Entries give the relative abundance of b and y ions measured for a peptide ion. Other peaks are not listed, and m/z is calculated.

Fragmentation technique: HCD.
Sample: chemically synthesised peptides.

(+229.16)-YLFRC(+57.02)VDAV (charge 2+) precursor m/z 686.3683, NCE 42
118.086 15 y1
189.123 14 y2
393.234 70 b1
405.247 50 b4 2+
485.263 16 b5 2+
506.318 99 b2
534.797 6 b6 2+
592.310 100 b7 2+
627.829 4 b8 2+
653.386 53 b3
719.350 6 y6
809.487 6 b4
866.419 12 y7
979.503 11 y8
1183.613 4 b7

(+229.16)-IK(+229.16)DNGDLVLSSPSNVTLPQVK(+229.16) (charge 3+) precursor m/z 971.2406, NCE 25
343.254 1 b1
350.731 12 y4 2+
376.276 11 y1
407.273 2 y5 2+
408.273 8 b3 2+
475.344 5 y2
551.319 15 b6 2+
603.403 2 y3
607.869 11 y9 2+
656.395 15 y10 2+
657.395 34 b8 2+
699.911 5 y11 2+
700.456 100 y4
713.937 36 b9 2+
743.427 2 y12 2+
757.453 22 b10 2+
799.969 1 y13 2+
800.969 34 b11 2+
813.540 13 y5
815.539 3 b3
893.012 7 b13 2+
914.587 35 y6
950.033 19 b14 2+
999.567 44 b15 2+
1013.656 5 y7
1050.091 20 b16 2+
1101.630 3 b6
1106.633 25 b17 2+
1127.699 3 y8
1214.731 6 y9
1268.723 2 b20 2+
1311.783 22 y10
1313.783 7 b8
1398.815 4 y11
1426.867 6 b9
1485.847 6 y12
1513.899 4 b10
1598.932 2 y13
1600.931 7 b11

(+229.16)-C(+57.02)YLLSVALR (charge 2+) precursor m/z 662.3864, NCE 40
175.119 100 y1
288.203 7 y2
359.240 7 y3
390.201 39 b1
458.309 5 y4
545.341 16 y5
553.264 43 b2
658.425 15 y6
666.348 60 b3
771.509 15 y7
779.432 41 b4
866.464 57 b5
934.572 29 y8
965.533 13 b6
1036.570 19 b7
1149.654 11 b8

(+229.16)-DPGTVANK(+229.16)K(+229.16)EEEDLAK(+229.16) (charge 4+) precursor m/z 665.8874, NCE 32
345.197 50 b1
560.397 38 y3
576.680 25 b10 3+
619.694 25 b11 3+
662.709 12 b12 3+
701.051 100 b13 3+
772.784 100 y15 3+

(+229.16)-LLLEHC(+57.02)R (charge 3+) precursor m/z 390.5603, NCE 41
175.119 24 y1
236.608 12 y3 2+
335.150 34 y2
343.254 100 b1
456.338 53 b2
472.209 19 y3
569.422 6 b3
601.251 9 y4
698.465 1 b4
714.335 2 y5
827.419 1 y6

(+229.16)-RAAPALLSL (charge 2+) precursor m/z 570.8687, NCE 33
132.102 7 y1
219.134 38 y2
313.203 1 b4 2+
332.218 4 y3
348.721 10 b5 2+
386.271 2 b1
405.263 60 b6 2+
457.308 1 b2
461.805 100 b7 2+
505.321 64 b8 2+
528.346 5 b3
613.392 2 y6
696.435 8 b5
809.519 27 b6
922.604 14 b7
1009.636 2 b8

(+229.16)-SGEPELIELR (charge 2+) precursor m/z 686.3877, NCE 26
175.119 31 y1
288.203 100 y2
317.202 9 b1
374.224 6 b2
417.246 3 y3
503.266 62 b3
530.330 2 y4
643.414 26 y5
729.362 35 b5
842.446 34 b6
869.509 58 y7
955.530 25 b7
998.552 5 y8
1055.573 14 y9
1084.572 91 b8
1197.656 19 b9

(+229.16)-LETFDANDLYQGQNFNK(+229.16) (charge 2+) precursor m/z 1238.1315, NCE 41
343.254 64 b1
376.276 47 y1
472.297 90 b2
490.319 37 y2
573.345 41 b3
637.387 22 y3
720.413 10 b4
751.430 26 y4
835.440 100 b5
879.489 8 y5
906.477 13 b6
936.510 19 y6
1020.520 10 b7
1064.569 7 y7
1135.547 50 b8
1248.631 6 b9

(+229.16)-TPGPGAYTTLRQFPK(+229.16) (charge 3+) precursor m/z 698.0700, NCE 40
237.168 4 y2 2+
331.218 77 b1
376.276 38 y1
452.782 4 y5 2+
473.328 84 y2
485.292 13 b3
509.324 4 y6 2+
559.848 3 y7 2+
610.372 4 y8 2+
620.397 17 y3
639.366 13 b5
672.877 4 b11 2+
691.903 6 y9 2+
710.403 27 b6
727.422 3 y10 2+
748.456 12 y4
755.933 9 y11 2+
804.459 32 y12 2+
810.441 1 b13 2+
832.970 28 y13 2+
858.967 2 b14 2+
873.467 17 b7
881.496 100 y14 2+
904.557 3 y5
974.514 6 b8
1017.641 3 y6
1075.562 6 b9
1118.688 3 y7
1188.646 2 b10
1219.736 7 y8
1382.799 6 y9
1453.836 4 y10
1510.858 5 y11
1607.911 18 y12
1664.932 5 y13

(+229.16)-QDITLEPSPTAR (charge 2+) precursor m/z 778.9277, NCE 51
175.119 42 y1
246.156 7 y2
358.229 27 b1
444.257 8 y4
473.256 100 b2
531.289 2 y5
586.340 21 b3
628.341 15 y6
687.387 22 b4
800.472 4 b5
929.514 3 b6

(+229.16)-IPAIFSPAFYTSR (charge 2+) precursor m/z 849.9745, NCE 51
175.119 65 y1
262.151 20 y2
343.254 100 b1
363.199 11 y3
440.307 15 b2
511.344 47 b3
526.262 10 y4
538.264 4 y9 2+
624.428 33 b4
673.330 6 y5
744.367 4 y6
771.497 8 b5
841.420 9 y7
858.529 5 b6
928.452 4 y8
1075.521 2 y9
1356.695 2 y12

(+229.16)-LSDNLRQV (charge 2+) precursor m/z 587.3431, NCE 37
118.086 4 y1
246.145 11 y2
343.254 37 b1
402.246 6 y3
430.286 13 b2
464.774 100 b6 2+
528.804 18 b7 2+
545.313 99 b3
629.373 90 y5
659.356 73 b4
772.440 38 b5
831.432 43 y7
928.541 4 b6

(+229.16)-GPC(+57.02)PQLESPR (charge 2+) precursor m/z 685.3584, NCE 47
175.119 50 y1
272.172 41 y2
287.192 47 b1
359.204 43 y3
384.244 7 b2
488.246 8 y4
544.275 100 b3
601.330 7 y5
641.328 2 b4
729.389 2 y6
769.386 33 b5
826.442 15 y7
882.471 5 b6
1011.513 3 b7
1083.525 4 y9

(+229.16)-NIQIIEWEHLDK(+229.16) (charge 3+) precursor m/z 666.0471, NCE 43
344.213 29 b1
371.226 15 y4 2+
376.276 73 y1
457.297 34 b2
491.303 54 y2
585.356 100 b3
604.387 53 y3
698.440 65 b4
741.446 20 y4
811.524 24 b5
870.488 5 y5
940.567 35 b6
1056.568 2 y6
1126.646 5 b7
1255.688 4 b8